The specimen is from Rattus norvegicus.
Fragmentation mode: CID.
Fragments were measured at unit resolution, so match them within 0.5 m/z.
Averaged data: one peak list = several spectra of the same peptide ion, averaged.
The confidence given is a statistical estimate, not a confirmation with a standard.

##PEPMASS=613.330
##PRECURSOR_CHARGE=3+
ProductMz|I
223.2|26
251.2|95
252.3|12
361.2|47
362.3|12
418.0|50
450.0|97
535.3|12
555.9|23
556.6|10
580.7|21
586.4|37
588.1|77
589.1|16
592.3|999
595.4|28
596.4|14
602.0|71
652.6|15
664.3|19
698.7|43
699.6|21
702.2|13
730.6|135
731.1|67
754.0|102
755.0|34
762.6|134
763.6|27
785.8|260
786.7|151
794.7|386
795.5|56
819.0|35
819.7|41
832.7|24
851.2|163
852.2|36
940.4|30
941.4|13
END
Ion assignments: {"595.4": "y5", "450.0": "y7++ +M(+15.99)R", "588.1": "y9++ +FE", "730.6": "y12++ +GVE", "794.7": "y13++ +Q", "851.2": "y14++ +L", "251.2": "b2 +HL", "535.3": "b5 +QGV", "664.3": "b6 +E", "940.4": "b8 +FE", "832.7": "b14++", "361.2": "b3-H2O", "223.2": "a2", "785.8": "y13-H2O++ or y13-NH3++", "362.3": "b3-H2O M+1", "596.4": "y5 M+1", "941.4": "b8 M+1"}
Possible identities:
#1 HLQGVEFEM(+15.99)RPPLLR (99%)
PTMs: oxidation on M9
Chemical formula: C82H132N24O22S
Theoretical neutral mass: 1836.9669 Da
Protein: SH3 and multiple ankyrin repeat domains protein 1 (Shank1, Q9WV48)
Location: 1988-2002
Protein's organism: Rattus norvegicus
Stretches of unproven order: G4-V5, F7-E8, M9-R10, P11-L14